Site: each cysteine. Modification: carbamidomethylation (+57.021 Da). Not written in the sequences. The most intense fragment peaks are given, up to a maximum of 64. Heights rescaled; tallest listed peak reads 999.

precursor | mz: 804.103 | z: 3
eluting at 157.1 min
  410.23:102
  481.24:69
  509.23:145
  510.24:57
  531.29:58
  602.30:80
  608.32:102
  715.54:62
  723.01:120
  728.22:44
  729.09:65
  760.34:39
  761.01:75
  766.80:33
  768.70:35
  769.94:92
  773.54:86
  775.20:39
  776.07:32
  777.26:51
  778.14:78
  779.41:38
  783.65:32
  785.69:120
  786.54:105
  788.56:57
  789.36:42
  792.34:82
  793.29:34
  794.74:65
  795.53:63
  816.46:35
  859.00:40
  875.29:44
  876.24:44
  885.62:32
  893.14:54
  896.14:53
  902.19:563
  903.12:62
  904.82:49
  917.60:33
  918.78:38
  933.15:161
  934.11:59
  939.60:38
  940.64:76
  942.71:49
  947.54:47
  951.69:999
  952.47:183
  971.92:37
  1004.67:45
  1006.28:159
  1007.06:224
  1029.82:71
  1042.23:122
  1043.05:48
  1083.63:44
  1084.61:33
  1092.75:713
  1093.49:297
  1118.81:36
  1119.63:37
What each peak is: y4+ 531.29, y5+ 602.30, y6+ 715.54, y7+ 816.46, y8+ 917.60, y16++ 902.19, y17++ 951.69, b4+ 410.23, b5+ 509.23, b6+ 608.32, b5+ isotope 510.24
Sequence: (pyro)-QQIGVVSQEPILFATTIAENIR (very high)
Chemical formula: C108H176N28O34
Cleavages seen: 8 of 21
Observed mass: 2409.287 Da

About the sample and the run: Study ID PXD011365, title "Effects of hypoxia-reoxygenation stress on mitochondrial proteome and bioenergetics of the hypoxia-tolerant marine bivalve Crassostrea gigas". Sample organism: Magallana gigas. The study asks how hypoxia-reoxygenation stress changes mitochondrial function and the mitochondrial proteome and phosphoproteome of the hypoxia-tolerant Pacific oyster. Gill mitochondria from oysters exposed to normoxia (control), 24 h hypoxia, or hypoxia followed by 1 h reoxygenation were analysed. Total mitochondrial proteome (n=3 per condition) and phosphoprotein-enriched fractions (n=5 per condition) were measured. Sample details: material: gill mitochondria; extract: phosphoprotein-enriched mitochondrial proteins. The protease used was trypsin. MS2 fragmentation method: CID. Fragments were measured at unit resolution, so match them within 0.5 m/z.